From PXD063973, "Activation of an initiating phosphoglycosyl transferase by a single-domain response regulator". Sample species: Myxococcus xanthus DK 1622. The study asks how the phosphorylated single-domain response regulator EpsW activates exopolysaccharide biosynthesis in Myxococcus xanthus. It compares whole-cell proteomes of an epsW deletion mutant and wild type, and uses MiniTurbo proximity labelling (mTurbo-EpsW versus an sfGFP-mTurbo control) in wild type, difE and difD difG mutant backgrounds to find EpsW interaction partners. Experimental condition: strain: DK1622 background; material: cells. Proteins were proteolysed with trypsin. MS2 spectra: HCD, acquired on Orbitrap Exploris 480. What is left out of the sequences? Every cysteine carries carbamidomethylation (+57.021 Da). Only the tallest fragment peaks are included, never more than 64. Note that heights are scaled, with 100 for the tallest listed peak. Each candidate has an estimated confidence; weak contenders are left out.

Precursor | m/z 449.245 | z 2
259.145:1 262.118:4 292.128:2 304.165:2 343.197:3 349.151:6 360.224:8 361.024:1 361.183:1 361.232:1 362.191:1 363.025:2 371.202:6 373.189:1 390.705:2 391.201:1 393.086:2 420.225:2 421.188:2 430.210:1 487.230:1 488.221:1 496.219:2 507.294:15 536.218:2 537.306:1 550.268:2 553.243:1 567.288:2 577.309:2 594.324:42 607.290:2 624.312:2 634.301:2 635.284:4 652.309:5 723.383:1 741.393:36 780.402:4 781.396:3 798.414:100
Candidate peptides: {"VGFSFNVK": 0.99}
PTMs: none
Chemical formula: C43H64N10O11
Intensity explained: 90%
From protein: D-alanine-D-alanine ligase family protein (MXAN_4097, Q1D4Z8)
Residues: 348-355
Taxon: Myxococcus xanthus
Neutral mass: 896.475 Da
Order taken from the database: V7-K8
Fragment matches: [(360.224, "y3"), (507.294, "y4"), (594.324, "y5"), (741.393, "y6"), (371.202, "y6²⁺"), (798.414, "y7"), (304.165, "b3"), (391.201, "b4"), (652.309, "b6"), (343.197, "y3-NH3"), (723.383, "y6-H2O"), (362.191, "y6-H2O²⁺"), (780.402, "y7-H2O"), (781.396, "y7-NH3"), (390.705, "y7-H2O²⁺"), (373.189, "b4-H2O"), (634.301, "b6-H2O"), (635.284, "b6-NH3"), (624.312, "a6"), (262.118, "int FN"), (292.128, "int GFS"), (349.151, "int SFN"), (496.219, "int FSFN")]